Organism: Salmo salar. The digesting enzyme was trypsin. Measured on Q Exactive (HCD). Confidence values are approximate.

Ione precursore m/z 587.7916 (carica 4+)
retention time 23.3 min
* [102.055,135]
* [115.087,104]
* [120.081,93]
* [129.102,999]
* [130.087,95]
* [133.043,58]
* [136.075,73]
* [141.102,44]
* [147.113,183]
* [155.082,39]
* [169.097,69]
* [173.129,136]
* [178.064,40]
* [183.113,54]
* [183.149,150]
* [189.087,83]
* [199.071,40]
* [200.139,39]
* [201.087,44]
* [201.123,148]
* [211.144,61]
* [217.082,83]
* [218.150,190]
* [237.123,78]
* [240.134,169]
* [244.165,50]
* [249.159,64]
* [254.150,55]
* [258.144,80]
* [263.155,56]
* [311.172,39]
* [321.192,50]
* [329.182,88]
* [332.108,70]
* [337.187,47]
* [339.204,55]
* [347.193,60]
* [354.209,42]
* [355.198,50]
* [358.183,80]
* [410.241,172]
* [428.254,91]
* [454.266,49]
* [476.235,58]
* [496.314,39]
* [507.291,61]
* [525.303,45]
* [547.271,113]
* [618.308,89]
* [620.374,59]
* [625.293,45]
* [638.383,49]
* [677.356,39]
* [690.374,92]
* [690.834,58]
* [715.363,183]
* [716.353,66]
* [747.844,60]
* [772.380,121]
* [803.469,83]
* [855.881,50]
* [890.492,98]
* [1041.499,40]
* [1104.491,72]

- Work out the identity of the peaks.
  147.113	y(1) +K
218.150	y(2) +A
347.193	y(3) +E
476.235	y(4) +E
547.271	y(5) +A
618.308	y(6) +A
715.363	y(7) +P
358.183	y(7)²⁺
772.380	y(8) +G
1104.491	y(11) +GQM[Oxidation]
747.844	y(14)²⁺ +DFK
855.881	y(16)²⁺ +SE
258.144	b(2) +EK
428.254	b(4) +VA
525.303	b(5) +P
263.155	b(5)²⁺
638.383	b(6) +L
129.102	y(1)-H2O
130.087	y(1)-NH3
200.139	y(2)-H2O
201.123	y(2)-NH3
329.182	y(3)-H2O
240.134	b(2)-H2O
339.204	b(3)-H2O
410.241	b(4)-H2O
507.291	b(5)-H2O
254.150	b(5)-H2O²⁺
620.374	b(6)-H2O
354.209	b(7)-H2O²⁺
102.055	a(1)
141.102	internal AP-CO
155.082	internal GP
169.097	internal AP
183.149	internal PL-CO
189.087	internal SE-CO
199.071	internal SE-H2O
201.087	internal AE
211.144	internal PL
217.082	internal SE
332.108	internal SED
120.081	imm. F

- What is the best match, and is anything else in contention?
  EKVAPLSEDFKGQM[Oxidation]GPAAEEAK
Certainty: near certain

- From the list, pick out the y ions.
  y1, y2, y3, y4, y5, y6, y7, y8, y11, y14 and y16.

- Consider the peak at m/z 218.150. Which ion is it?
  At m/z 218.150: y(2), corresponding to the last 2 residues (AK), charge 1+.